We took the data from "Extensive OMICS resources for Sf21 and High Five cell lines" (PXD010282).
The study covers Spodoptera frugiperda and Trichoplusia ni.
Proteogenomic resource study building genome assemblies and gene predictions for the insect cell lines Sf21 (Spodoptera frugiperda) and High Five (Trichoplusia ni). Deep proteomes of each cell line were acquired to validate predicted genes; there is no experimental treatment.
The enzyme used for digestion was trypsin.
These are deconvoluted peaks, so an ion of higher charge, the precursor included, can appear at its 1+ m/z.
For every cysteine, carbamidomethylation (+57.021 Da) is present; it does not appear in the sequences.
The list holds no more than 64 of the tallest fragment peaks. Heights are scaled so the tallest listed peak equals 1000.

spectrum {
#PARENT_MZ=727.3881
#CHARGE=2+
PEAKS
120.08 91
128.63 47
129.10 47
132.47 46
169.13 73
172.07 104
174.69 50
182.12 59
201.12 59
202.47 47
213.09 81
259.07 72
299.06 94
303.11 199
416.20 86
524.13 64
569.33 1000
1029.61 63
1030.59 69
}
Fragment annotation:
569.33,y5
172.07,b1 +[Carbamyl]-Q
303.11,b2 +M
416.20,b3 +L
129.10,y1-18
Call: [Carbamyl]-QMLQELVPPVEK, probability 0.40